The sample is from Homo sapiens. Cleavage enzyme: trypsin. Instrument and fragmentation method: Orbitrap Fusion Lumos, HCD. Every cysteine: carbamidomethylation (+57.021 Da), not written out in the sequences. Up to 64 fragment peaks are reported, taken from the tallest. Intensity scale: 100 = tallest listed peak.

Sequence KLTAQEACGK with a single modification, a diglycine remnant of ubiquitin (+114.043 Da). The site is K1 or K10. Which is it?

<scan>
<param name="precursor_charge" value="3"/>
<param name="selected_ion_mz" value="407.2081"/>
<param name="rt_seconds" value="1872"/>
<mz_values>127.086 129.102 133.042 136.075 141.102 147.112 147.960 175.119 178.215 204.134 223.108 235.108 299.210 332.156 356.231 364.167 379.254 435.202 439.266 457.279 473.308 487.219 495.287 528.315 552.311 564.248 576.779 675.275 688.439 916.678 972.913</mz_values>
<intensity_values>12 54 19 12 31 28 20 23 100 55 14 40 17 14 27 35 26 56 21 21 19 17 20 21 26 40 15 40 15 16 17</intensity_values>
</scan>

The ion evidence from y2 at 204.134, y4 at 435.202 and y5 at 564.248 matches a modified K1 and not a modification on K10. Site assignment: K1 (K[GG]LTAQEACGK).

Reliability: 99%
Marked peaks: y1-H2O at 129.10; imm(C(cam)) at 133.04; y1 at 147.11; y2 at 204.13; b2 at 356.23; y3 at 364.17; y4 at 435.20; b3-H2O at 439.27; b3 at 457.28; b4 at 528.32; y5 at 564.25; y6-NH3 at 675.28